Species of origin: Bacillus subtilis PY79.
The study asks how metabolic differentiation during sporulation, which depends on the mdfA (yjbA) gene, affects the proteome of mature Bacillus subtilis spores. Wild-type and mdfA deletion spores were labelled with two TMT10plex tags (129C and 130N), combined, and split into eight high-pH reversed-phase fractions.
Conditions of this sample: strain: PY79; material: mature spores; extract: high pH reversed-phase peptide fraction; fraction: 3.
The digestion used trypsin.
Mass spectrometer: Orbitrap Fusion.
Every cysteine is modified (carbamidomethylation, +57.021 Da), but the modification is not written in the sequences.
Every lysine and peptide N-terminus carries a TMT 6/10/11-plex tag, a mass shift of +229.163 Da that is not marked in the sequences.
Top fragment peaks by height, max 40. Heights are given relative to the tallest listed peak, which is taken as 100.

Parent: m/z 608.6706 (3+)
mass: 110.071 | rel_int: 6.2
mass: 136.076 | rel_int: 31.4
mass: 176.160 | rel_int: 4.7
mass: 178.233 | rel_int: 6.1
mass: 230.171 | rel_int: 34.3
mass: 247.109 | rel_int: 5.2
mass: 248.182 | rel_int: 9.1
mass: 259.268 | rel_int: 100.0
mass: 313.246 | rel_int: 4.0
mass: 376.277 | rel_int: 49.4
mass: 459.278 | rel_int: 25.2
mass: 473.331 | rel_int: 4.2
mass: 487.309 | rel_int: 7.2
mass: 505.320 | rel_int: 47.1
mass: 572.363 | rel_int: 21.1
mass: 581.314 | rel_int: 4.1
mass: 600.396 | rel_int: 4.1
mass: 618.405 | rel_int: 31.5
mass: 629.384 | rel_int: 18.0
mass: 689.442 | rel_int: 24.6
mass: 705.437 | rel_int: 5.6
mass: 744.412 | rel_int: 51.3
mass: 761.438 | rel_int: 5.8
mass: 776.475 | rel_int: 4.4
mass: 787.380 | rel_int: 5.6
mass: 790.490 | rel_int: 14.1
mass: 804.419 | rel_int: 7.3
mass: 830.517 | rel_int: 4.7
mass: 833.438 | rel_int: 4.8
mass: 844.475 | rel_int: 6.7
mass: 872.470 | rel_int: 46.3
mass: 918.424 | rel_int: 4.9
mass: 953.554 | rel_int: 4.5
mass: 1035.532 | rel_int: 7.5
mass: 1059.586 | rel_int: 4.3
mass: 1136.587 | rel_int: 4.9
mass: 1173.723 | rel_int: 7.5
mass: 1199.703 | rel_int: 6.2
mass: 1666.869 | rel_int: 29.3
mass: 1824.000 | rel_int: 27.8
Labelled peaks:
- 376.277: y_1
- 505.320: y_2
- 618.405: y_3
- 705.437: y_4
- 776.475: y_5
- 487.309: y_2-H2O
- 600.396: y_3-H2O
- 787.380: b_5-NH3
- 918.424: b_6-NH3
- 1824.000: parent
- 230.171: intact tag
ID: STDRDMIASLEK, probability 99%
Calculated monoisotopic mass: 1822.9864 Da
Precursor mass error: +1.9 ppm
Species: Bacillus subtilis
Neutral mass: 1822.990 Da
Another precursor seems to contribute: TQLGDQYTALEK [z=3] - b_2 459.278, b_3 572.363, b_4 629.384, y_4 689.442, b_5 744.412, y_5 790.490, b_6 872.470, y_6 953.554, b_7 1035.532, b_8 1136.587